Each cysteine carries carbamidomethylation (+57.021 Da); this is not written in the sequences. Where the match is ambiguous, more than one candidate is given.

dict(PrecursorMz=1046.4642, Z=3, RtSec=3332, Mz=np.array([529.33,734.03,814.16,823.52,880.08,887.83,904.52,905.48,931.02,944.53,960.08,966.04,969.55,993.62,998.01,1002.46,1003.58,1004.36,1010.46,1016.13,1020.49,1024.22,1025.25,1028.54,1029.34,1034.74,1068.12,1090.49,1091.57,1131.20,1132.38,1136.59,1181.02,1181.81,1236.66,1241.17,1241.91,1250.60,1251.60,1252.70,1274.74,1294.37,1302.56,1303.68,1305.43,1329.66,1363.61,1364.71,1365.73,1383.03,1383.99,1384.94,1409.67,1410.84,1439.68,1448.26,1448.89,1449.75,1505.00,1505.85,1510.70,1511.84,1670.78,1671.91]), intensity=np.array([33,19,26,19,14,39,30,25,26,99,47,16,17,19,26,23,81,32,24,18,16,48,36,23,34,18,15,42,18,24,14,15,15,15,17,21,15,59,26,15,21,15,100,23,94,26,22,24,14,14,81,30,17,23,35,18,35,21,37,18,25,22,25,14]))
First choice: KLEYGGQ[Deamidated]TWHEHCFLCSGCEQPLGSR [medium]
Fragment assignments:
* 529.33 = y(5)
* 887.83 = b(14)^2
* 904.52 = y(15)^2
* 944.53 = b(15)^2
* 1003.58 = y(9)
* 1024.22 = b(16)^2
* 1068.12 = b(17)^2
* 1090.49 = y(10)
* 1091.57 = y(10) M+1
* 1181.02 = y(19)^2
* 1241.17 = b(20)^2
* 1250.60 = y(11)
* 1251.60 = y(11) M+1
* 1302.56 = y(22)^2
* 1305.43 = b(21)^2
* 1363.61 = y(12)
* 1364.71 = y(12) M+1
* 1383.99 = y(23)^2
* 1448.89 = y(24)^2
* 1505.00 = y(25)^2
* 1510.70 = y(13)
* 1511.84 = y(13) M+1
* 1670.78 = y(14)
* 1671.91 = y(14) M+1

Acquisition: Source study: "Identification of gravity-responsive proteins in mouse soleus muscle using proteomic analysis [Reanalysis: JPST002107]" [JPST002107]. Biological source: Mus musculus. Digest: trypsin. The instrument was LTQ Orbitrap Elite, and the fragmentation method was CID. Fragment masses are of low resolution, good to about 0.5 m/z.